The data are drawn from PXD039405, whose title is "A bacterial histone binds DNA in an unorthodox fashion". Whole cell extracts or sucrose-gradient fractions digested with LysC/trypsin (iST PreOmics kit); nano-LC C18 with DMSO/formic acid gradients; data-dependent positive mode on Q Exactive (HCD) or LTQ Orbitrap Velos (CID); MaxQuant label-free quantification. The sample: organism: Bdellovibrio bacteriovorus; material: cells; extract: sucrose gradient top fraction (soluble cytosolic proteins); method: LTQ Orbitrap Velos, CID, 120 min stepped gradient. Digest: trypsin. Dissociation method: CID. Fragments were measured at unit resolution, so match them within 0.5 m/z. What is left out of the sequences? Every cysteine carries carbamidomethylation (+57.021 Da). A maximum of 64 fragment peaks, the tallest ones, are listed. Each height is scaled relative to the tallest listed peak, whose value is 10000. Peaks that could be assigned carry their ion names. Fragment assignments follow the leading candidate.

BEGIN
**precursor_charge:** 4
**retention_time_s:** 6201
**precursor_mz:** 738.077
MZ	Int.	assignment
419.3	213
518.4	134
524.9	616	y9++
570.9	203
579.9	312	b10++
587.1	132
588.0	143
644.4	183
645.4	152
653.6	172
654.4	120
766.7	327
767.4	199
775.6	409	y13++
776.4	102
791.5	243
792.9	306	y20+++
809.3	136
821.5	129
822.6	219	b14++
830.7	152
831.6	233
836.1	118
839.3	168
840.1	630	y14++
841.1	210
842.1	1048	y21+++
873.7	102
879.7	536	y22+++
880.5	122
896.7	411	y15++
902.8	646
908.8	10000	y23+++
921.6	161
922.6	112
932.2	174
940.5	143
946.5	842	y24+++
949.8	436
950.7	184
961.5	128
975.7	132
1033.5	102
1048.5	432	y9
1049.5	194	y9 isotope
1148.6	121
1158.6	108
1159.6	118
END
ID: ILSLFCHESALEQDEEPAAEEEHHE (prob. 0.99)
Modified residues: only the fixed ones; Formula: C125H185N33O48S; Explained intensity: 72%; Bonds covered: 10 of 24; Organism: Bdellovibrio bacteriovorus; Residues the ladder does not order: C6-A10, Q13-D14, P17-E25